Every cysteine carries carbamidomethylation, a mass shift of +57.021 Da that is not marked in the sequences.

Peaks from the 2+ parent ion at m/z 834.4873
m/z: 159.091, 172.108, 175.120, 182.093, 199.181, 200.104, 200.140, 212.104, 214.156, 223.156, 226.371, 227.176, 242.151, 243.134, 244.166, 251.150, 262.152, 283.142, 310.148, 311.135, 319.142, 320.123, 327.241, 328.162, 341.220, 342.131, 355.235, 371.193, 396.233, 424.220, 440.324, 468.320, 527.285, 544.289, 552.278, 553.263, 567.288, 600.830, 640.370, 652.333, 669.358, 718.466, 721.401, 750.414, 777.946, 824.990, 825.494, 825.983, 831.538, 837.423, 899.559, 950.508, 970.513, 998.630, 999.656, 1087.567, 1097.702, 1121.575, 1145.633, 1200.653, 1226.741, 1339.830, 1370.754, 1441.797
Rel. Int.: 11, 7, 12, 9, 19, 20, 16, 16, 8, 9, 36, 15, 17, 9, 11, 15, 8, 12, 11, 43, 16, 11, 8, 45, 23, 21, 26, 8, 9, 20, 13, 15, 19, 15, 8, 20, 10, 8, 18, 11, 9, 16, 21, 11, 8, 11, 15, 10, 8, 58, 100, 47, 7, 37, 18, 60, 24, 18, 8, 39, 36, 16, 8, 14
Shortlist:
  ILAGILHLGNVGFTSR (very strong)
Mass error: +4.9 ppm; Matched intensity: 36%; Measured neutral mass: 1666.960 Da
Assigned peaks: 175.120 [y1], 199.181 [a2], 227.176 [b2], 242.151 [LAG internal], 262.152 [y2], 327.241 [a4], 355.235 [b4], 440.324 [a5], 468.320 [b5], 544.289 [y10++], 567.288 [y5], 600.830 [y11++], 718.466 [b7], 721.401 [y14++], 777.946 [y15++], 837.423 [y8], 950.508 [y9], 1087.567 [y10], 1200.653 [y11], 1370.754 [y13], 1441.797 [y14]
Another precursor seems to contribute: QAQIEVVPSASALIIK [z=2] - 200.104 [b2], 328.162 [b3], 669.358 [b6], 899.559 [y9], 998.630 [y10], 1097.702 [y11], 1226.741 [y12], 1339.830 [y13]

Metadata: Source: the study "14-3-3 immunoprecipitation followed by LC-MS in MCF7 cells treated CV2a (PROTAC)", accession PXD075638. Organism: Homo sapiens. The sample: strain: MCF7; material: cells; extract: pan-14-3-3 immunoprecipitation. Enzymatic digestion was performed using trypsin. For these measurements the instrument was Orbitrap Exploris 480 and fragmentation was done by HCD.